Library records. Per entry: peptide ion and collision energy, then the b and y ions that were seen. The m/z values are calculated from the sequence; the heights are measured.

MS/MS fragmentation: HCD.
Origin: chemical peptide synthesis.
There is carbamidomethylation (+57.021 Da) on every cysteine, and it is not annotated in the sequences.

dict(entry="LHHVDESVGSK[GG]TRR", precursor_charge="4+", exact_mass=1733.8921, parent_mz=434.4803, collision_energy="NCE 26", ions={175.1190: (2.00, "y1"), 244.1424: (1.00, "b4^2"), 251.1503: (5.00, "b2"), 301.6559: (26.00, "b5^2"), 306.5140: (4.00, "y7^3"), 335.5247: (2.00, "y8^3"), 366.1772: (15.00, "b6^2"), 381.2225: (4.00, "y5^2"), 388.2092: (16.00, "b3"), 409.7332: (100.00, "y6^2"), 449.9040: (1.00, "y11^3"), 459.2674: (40.99, "y7^2"), 487.2776: (3.00, "b4"), 495.5903: (15.00, "y12^3"), 502.7834: (54.98, "y8^2"), 541.2766: (41.99, "y13^3"), 567.3047: (32.01, "y9^2"), 602.3045: (6.00, "b5"), 624.8182: (22.00, "y10^2"), 674.3524: (6.00, "y11^2"), 731.3471: (5.00, "b6"), 742.8818: (2.00, "y12^2"), 818.3792: (8.00, "b7")})

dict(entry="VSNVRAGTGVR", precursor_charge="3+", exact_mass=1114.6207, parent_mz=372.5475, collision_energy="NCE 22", ions={175.1190: (1.00, "y1"), 187.1077: (5.00, "b2"), 358.7117: (2.00, "y7^2"), 408.2459: (4.00, "y8^2"), 465.2674: (37.99, "y9^2"), 508.7834: (100.00, "y10^2")})

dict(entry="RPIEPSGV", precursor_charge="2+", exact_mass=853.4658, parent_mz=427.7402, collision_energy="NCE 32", ions={118.0863: (37.01, "y1"), 175.1077: (41.99, "y2"), 248.6475: (3.00, "b4^2"), 254.1611: (9.00, "b2"), 262.1397: (6.00, "y3"), 297.1739: (2.00, "b5^2"), 359.1925: (17.00, "y4"), 367.2452: (23.00, "b3"), 496.2878: (100.00, "b4"), 593.3406: (5.00, "b5"), 680.3726: (45.00, "b6"), 737.3940: (56.01, "b7")})